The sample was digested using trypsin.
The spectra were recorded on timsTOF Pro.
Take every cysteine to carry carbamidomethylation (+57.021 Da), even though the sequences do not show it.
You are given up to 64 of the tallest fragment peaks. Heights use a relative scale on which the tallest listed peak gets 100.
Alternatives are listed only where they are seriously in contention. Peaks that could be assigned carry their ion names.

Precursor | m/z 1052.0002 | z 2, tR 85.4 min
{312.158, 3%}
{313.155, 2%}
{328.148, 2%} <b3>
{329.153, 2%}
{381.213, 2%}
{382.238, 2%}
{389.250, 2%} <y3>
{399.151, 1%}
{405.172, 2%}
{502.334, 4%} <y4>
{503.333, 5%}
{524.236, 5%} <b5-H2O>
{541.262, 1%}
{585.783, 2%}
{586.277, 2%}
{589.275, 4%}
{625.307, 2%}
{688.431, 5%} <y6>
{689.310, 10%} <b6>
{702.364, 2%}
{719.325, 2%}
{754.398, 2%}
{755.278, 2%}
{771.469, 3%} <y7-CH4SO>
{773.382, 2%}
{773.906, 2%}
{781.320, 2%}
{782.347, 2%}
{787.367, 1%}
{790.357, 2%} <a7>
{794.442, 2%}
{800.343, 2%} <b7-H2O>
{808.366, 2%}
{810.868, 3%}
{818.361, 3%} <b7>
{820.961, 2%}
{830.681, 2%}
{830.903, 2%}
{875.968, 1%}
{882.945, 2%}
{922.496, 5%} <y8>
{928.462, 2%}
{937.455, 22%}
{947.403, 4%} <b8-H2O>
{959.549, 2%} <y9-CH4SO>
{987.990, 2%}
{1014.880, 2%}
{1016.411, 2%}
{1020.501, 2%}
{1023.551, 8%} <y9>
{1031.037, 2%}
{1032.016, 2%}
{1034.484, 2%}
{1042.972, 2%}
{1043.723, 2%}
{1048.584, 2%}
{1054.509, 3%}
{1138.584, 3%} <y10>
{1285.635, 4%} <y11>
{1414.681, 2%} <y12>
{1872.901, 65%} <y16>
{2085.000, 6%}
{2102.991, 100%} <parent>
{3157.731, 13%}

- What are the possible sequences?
  1. ETPVDFEFDTSM[+15.9949]SVLTLR: 0.99

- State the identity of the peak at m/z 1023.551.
  m/z 1023.551 = y9; the last 9 residues (TSMSVLTLR), charge 1+.

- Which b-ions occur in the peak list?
  b3, b6 and b7.

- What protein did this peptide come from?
  Neutral alpha-glucosidase AB (A0A8C1N1Q2, Cyprinus carpio), residues 921 to 938 (not unique: other genes encoding it, 24).